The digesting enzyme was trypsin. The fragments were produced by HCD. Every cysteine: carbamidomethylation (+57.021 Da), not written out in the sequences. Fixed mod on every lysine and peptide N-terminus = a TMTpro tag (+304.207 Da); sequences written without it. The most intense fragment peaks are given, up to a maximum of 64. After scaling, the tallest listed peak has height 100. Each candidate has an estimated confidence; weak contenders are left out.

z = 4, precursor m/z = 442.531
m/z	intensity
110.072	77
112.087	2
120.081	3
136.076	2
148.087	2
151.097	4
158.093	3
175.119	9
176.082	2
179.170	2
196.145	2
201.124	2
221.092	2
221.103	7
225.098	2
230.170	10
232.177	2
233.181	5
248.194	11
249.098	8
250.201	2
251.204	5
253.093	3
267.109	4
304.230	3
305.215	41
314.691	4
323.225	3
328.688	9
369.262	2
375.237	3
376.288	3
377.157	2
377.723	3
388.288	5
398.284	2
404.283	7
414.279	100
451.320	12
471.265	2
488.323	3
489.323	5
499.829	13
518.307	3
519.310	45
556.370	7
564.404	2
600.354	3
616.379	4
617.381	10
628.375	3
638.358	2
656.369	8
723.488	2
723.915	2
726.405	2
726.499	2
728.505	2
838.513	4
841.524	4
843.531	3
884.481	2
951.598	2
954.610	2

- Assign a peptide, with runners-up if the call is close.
  VDHLDKK, 99%

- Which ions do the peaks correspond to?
  imm H at 110.072, cleaved tag at 305.215, b3^2 at 328.688, a1 at 376.288, b1 at 404.283, y1 at 451.320, y3^2 at 499.829, b2 at 519.310, y4^2 at 556.370, a3 at 628.375, b3-H2O at 638.358, b3 at 656.369, b5 at 884.481

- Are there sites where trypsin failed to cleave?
  1, namely after K6.

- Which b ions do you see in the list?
  b1, b2, b3 and b5.